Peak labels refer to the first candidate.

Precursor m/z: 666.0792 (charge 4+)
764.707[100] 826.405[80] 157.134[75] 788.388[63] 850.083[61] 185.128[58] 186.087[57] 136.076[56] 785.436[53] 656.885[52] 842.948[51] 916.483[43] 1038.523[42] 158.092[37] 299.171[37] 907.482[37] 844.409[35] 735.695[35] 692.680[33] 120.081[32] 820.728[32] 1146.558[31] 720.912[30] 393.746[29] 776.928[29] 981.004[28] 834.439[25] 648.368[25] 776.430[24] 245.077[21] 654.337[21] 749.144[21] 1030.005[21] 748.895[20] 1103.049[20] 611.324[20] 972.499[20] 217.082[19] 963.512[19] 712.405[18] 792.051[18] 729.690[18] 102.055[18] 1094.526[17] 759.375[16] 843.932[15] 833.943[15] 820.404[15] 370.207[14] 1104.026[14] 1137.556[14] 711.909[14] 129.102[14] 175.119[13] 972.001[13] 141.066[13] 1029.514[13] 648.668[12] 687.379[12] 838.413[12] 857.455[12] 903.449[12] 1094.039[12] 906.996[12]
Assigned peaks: 175.119: y1 +R, 393.746: y5(2+), 656.885: y11(2+), 720.912: y12(2+) +Q, 785.436: y13(2+) +E, 842.948: y14(2+) +D, 916.483: y15(2+) +F, 611.324: y15(3+), 981.004: y16(2+) +E, 654.337: y16(3+), 1038.523: y17(2+) +D, 692.680: y17(3+), 1103.049: y18(2+) +E, 735.695: y18(3+), 1146.558: y19(2+) +S, 764.707: y19(3+), 788.388: y20(3+) +A, 826.405: y21(3+) +N, 850.083: y22(3+) +A, 185.128: b2 +IA, 299.171: b3 +N, 370.207: b4 +A, 158.092: y1-NH3, 648.368: y11-NH3(2+), 711.909: y12-H2O(2+), 712.405: y12-NH3(2+), 776.430: y13-H2O(2+), 776.928: y13-NH3(2+), 833.943: y14-H2O(2+), 834.439: y14-NH3(2+), 907.482: y15-H2O(2+), 972.001: y16-H2O(2+), 972.499: y16-NH3(2+), 1029.514: y17-H2O(2+), 1030.005: y17-NH3(2+), 1094.039: y18-H2O(2+), 1094.526: y18-NH3(2+), 1137.556: y19-H2O(2+), 157.134: a2, 186.087: internal AN, 217.082: internal SE, 245.077: internal ED, 102.055: imm(E), 120.081: imm(F)
Candidate peptides: {"IANASEDEFDEQGAAVLDRLRWR": 0.99}
Modified residues: none; Chemical formula: C114H177N35O39; Theoretical neutral mass: 2660.2943 Da; Matched intensity: 80%; Bond coverage: 14 of 22; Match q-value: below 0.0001; Protein: Uncharacterized protein (Amuc_1910, B2UNK8); Observed mass: 2660.288 Da; Residues the ladder does not order: G13-D18, R19-W22

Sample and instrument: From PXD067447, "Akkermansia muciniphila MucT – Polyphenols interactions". This sample is of Akkermansia muciniphila ATCC BAA-835 origin. Sample conditions: strain: MucT (ATCC BAA-835); material: cells; medium: basal medium; treatment: vehicle control; time: 21 h. enzyme=trypsin. Acquisition: HCD on Orbitrap Exploris 480.